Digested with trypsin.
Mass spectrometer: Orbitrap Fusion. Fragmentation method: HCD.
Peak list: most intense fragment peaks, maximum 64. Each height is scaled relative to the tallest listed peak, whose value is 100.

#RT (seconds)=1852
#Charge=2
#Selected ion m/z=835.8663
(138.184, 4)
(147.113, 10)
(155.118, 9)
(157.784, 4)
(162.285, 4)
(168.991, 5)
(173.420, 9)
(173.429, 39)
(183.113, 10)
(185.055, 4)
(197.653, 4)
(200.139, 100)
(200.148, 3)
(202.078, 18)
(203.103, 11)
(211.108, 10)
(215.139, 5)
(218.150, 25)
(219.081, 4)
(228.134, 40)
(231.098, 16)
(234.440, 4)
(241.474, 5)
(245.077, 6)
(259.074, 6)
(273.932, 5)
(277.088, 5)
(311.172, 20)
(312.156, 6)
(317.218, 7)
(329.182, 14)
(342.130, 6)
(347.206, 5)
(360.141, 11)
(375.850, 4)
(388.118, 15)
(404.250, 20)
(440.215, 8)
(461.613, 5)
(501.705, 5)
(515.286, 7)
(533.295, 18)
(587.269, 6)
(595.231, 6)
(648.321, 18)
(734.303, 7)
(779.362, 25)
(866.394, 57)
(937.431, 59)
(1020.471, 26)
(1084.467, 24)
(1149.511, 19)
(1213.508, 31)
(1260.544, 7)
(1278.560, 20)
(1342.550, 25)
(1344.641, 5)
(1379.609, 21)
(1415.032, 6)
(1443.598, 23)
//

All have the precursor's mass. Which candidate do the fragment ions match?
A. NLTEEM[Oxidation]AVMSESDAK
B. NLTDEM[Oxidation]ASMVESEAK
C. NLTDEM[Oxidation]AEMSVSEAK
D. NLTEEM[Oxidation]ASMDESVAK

NLTEEM[Oxidation]ASMDESVAK, choice D.

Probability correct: 0.99
Identified fragments:
ion	m/z
y1	147.113
a2	200.139
internal TE-CO	203.103
b2-NH3	211.108
internal LT	215.139
y2	218.150
internal M[Oxidation]A	219.081
b2	228.134
internal TE	231.098
internal DE	245.077
internal EM[Oxidation]-H2O	259.074
internal EM[Oxidation]	277.088
b3-H2O	311.172
b3-NH3	312.156
y3	317.218
b3	329.182
internal TEE-H2O	342.130
internal TEE	360.141
y4	404.250
b4-H2O	440.215
y5-H2O	515.286
y5	533.295
b5	587.269
y6	648.321
b6	734.303
y7	779.362
y8	866.394
y9	937.431
y10-CH4SO	1020.471
y10	1084.467
y11-CH4SO	1149.511
y11	1213.508
y12-CH4SO	1278.560
y12	1342.550
y13-CH4SO	1379.609
y13	1443.598